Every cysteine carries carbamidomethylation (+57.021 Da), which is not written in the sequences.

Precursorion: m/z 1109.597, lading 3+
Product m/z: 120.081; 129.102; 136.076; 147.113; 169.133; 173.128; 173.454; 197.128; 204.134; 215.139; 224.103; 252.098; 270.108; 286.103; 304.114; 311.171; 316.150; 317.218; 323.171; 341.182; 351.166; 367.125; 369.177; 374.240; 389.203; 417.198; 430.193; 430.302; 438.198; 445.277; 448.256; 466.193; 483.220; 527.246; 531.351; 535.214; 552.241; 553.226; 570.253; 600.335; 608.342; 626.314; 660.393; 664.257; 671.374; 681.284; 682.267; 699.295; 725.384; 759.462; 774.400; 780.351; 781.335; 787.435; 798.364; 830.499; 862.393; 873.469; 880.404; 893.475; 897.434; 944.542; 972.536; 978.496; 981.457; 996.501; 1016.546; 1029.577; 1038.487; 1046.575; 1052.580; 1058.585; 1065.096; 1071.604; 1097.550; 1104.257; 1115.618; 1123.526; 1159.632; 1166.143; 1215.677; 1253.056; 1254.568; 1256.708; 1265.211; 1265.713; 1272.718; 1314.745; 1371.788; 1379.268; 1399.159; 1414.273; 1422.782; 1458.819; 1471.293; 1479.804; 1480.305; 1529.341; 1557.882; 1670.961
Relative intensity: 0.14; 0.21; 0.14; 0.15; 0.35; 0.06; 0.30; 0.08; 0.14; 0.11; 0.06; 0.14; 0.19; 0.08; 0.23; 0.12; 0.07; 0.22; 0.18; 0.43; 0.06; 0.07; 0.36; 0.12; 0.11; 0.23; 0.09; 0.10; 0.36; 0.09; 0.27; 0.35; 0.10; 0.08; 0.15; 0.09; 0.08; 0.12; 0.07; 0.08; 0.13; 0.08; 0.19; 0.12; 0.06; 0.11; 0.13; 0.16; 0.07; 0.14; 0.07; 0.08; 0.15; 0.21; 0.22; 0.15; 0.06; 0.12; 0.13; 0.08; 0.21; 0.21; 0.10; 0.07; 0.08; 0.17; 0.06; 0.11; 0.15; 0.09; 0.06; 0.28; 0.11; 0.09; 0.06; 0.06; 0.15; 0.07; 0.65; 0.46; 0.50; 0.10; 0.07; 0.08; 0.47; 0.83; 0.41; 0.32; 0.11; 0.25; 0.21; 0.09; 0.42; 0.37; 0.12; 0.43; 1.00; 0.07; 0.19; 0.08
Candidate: N[+0.9840]GPVNSEVVVTTASGDKIVSVITNNAVETLGLK - 0.90
Modified residues: deamidation on N1
Theoretical neutral mass: 3325.7617 Da
Share of listed intensity explained: 74%
Bond coverage: 26 of 32
Species: Sulfurospirillum multivorans
Measured neutral mass: 3325.769 Da
Annotated peaks: {"147.11": "y1", "317.22": "y3", "430.30": "y4", "531.35": "y5", "660.39": "y6", "759.46": "y7", "830.50": "y8", "944.54": "y9", "1058.59": "y10", "1159.63": "y11", "1272.72": "y12", "1371.79": "y13", "1458.82": "y14", "1557.88": "y15", "1670.96": "y16", "1029.58": "y20++", "1065.10": "y21++", "1115.62": "y22++", "1166.14": "y23++", "1215.68": "y24++", "1265.21": "y25++", "1314.75": "y26++", "1379.27": "y27++", "1422.78": "y28++", "1479.80": "y29++", "1529.34": "y30++", "270.11": "b3", "369.18": "b4", "483.22": "b5", "570.25": "b6", "699.30": "b7", "798.36": "b8", "897.43": "b9", "996.50": "b10", "1097.55": "b11", "978.50": "b20++", "129.10": "y1-H2O", "1256.71": "y25-NH3++", "1414.27": "y28-NH3++", "1471.29": "y29-NH3++", "252.10": "b3-H2O", "351.17": "b4-H2O", "466.19": "b5-NH3", "552.24": "b6-H2O", "553.23": "b6-NH3", "681.28": "b7-H2O", "682.27": "b7-NH3", "780.35": "b8-H2O", "781.34": "b8-NH3", "880.40": "b9-NH3", "341.18": "a4", "169.13": "int PV-CO", "197.13": "int PV", "215.14": "int IT", "311.17": "int PVN", "316.15": "int SEV", "430.19": "int VNSE", "527.25": "int PVNSE", "626.31": "int PVNSEV", "1265.71": "y25++ isotope", "1480.31": "y29++ isotope"}

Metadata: Species listed for the study: Sulfurospirillum multivorans and Sulfurospirillum cavolei NBRC 109482. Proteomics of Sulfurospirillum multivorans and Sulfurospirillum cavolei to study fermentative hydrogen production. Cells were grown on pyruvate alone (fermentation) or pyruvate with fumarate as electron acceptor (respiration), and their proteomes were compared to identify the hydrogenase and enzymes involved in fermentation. Sample conditions: material: cells; extract: crude extract, short SDS gel cleanup. The proteins were cleaved with trypsin. Spectra were acquired by HCD fragmentation; the instrument was Orbitrap Fusion.